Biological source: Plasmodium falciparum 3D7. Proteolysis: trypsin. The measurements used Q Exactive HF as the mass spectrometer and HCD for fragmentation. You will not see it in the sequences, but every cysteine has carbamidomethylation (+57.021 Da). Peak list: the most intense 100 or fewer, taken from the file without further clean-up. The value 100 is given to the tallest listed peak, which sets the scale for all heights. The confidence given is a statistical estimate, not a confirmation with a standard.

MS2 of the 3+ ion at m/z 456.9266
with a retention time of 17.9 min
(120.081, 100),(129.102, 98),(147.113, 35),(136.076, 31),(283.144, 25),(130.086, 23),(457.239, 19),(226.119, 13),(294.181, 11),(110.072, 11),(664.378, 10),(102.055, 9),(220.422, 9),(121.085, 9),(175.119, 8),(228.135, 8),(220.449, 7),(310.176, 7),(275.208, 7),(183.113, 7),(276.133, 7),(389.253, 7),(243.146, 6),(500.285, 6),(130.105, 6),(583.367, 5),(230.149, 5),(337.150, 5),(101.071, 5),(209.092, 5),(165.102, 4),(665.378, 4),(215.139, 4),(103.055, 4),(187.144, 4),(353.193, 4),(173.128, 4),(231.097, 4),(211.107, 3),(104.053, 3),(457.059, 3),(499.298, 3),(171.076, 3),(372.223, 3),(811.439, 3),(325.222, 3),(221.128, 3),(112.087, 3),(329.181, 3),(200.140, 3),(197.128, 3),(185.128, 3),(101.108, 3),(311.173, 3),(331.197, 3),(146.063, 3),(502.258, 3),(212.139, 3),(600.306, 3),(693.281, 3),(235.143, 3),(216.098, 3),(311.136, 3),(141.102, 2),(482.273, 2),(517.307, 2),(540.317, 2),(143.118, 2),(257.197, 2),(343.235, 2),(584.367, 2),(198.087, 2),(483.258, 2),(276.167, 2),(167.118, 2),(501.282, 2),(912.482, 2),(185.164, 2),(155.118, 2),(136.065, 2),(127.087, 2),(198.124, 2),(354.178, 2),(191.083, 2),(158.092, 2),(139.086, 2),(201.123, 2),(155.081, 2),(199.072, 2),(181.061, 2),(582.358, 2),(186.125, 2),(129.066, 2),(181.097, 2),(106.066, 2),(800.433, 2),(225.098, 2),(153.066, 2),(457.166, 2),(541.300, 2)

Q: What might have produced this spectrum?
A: TKLNTFFQNKK
Reliability: 0.99

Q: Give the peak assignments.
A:
120.081  imm. F
129.102  y1-H2O
147.113  y1
130.086  y1-NH3
664.378  y5
121.085  imm. F M+1
275.208  y2
389.253  y3
500.285  y4-NH3
130.105  y1-H2O M+1
230.149  b2
101.071  imm. Q
665.378  y5 M+1
353.193  b6++
499.298  y4-H2O
372.223  y3-NH3
811.439  y6
325.222  b3-H2O
329.181  int LNT
101.108  imm. K
311.173  int LNT-H2O
212.139  b2-H2O
517.307  y4
540.317  b5-H2O
257.197  y2-H2O
343.235  b3
912.482  y7
541.300  b5-NH3

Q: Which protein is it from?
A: Pfmc-2TM Maurer's cleft two transmembrane protein (PF3D7_0701600, A0A5K1K8N5), residues 221 to 231; the same sequence is also encoded elsewhere (other genes: 7).

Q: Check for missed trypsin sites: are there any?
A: The peptide has 2, after K2 and K10.